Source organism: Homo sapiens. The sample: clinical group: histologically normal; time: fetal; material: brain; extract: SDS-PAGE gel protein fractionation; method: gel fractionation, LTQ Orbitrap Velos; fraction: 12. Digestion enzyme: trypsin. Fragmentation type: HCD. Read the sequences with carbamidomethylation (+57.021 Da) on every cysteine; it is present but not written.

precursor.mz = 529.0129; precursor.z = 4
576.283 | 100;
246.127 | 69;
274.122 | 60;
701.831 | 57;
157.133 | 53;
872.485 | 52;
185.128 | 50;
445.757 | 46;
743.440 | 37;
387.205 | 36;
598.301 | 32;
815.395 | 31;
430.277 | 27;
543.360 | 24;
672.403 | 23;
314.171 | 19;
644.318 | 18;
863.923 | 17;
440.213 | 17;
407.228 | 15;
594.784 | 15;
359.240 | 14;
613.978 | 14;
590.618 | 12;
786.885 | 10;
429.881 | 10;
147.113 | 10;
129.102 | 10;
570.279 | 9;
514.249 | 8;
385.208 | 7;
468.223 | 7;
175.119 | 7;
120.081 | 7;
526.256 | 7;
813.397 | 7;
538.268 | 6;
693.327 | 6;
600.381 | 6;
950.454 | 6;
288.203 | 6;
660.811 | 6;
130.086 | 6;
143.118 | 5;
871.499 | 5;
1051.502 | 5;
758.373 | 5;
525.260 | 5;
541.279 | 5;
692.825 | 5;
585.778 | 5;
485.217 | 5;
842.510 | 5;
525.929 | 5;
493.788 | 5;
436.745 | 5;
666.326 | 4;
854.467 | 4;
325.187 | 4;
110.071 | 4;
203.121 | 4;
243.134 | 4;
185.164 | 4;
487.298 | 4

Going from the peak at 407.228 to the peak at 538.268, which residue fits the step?
The peaks are 131.040 apart, matching methionine (M) with residue mass 131.040.

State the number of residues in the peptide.
Peptide length = 18 residues.

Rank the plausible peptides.
[Carbamyl]-MVIPGGIDVHTHFQMPYK - very strong

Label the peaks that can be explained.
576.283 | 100 [y15+++];
246.127 | 69 [a2];
274.122 | 60 [b2];
701.831 | 57 [y11++];
157.133 | 53 [n/a];
872.485 | 52 [n/a];
185.128 | 50 [n/a];
445.757 | 46 [n/a];
743.440 | 37 [n/a];
387.205 | 36 [b3];
598.301 | 32 [b6];
815.395 | 31 [y14++];
430.277 | 27 [n/a];
543.360 | 24 [n/a];
672.403 | 23 [n/a];
314.171 | 19 [n/a];
644.318 | 18 [y10++];
863.923 | 17 [y15++];
440.213 | 17 [PGGID internal];
407.228 | 15 [y3];
594.784 | 15 [y9++];
359.240 | 14 [n/a];
613.978 | 14 [y16+++];
590.618 | 12 [n/a];
786.885 | 10 [y13++];
429.881 | 10 [y10+++];
147.113 | 10 [y1];
129.102 | 10 [y1-H2O];
570.279 | 9 [n/a];
514.249 | 8 [n/a];
385.208 | 7 [GIDV internal];
468.223 | 7 [y11+++];
175.119 | 7 [n/a];
120.081 | 7 [imm(F)];
526.256 | 7 [y8++];
813.397 | 7 [y6];
538.268 | 6 [y4];
693.327 | 6 [y11-H2O++ M+1];
600.381 | 6 [n/a];
950.454 | 6 [y7];
288.203 | 6 [n/a];
660.811 | 6 [n/a];
130.086 | 6 [y1-NH3];
143.118 | 5 [n/a];
871.499 | 5 [n/a];
1051.502 | 5 [y8];
758.373 | 5 [y12++];
525.260 | 5 [n/a];
541.279 | 5 [b5];
692.825 | 5 [y11-H2O++];
585.778 | 5 [y9-H2O++];
485.217 | 5 [n/a];
842.510 | 5 [n/a];
525.929 | 5 [b14+++];
493.788 | 5 [n/a];
436.745 | 5 [n/a];
666.326 | 4 [y5];
854.467 | 4 [n/a];
325.187 | 4 [IPGG internal];
110.071 | 4 [imm(H)];
203.121 | 4 [n/a];
243.134 | 4 [n/a];
185.164 | 4 [n/a];
487.298 | 4 [n/a]